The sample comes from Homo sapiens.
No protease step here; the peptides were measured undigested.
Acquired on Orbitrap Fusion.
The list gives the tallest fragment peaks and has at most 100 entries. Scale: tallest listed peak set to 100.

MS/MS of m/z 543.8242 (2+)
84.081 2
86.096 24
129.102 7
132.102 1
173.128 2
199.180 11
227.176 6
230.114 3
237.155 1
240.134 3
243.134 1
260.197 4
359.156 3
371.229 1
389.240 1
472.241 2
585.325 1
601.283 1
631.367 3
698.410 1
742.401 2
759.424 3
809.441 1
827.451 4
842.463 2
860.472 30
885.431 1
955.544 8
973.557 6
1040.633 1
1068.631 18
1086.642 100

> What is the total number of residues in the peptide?
9 residues in total.

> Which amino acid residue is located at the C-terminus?
Leucine or isoleucine, i.e. L/I.

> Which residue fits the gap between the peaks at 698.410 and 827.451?
The residue matching the gap of 129.041 is glutamate (E), residue mass 129.043.

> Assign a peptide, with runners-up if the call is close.
ILTQELEKL, almost certain, 99%

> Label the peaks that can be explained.
84.081 imm(K-17)
86.096 imm(L/I)
132.102 y1
199.180 a2
227.176 b2
230.114 TQ internal
243.134 EL internal
260.197 y2
359.156 TQE internal
371.229 y3-18
389.240 y3
472.241 LTQE internal
585.325 b5
631.367 y5
698.410 b6
742.401 y6-17
759.424 y6
809.441 b7-18
827.451 b7
842.463 y7-18
860.472 y7
955.544 b8
973.557 y8
1086.642 prec

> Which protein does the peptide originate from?
Pericentrin (PCNT, O95613), residues 1011 to 1019.

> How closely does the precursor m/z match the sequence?
The theoretical m/z is 543.8239, which gives an error of +0.6 ppm.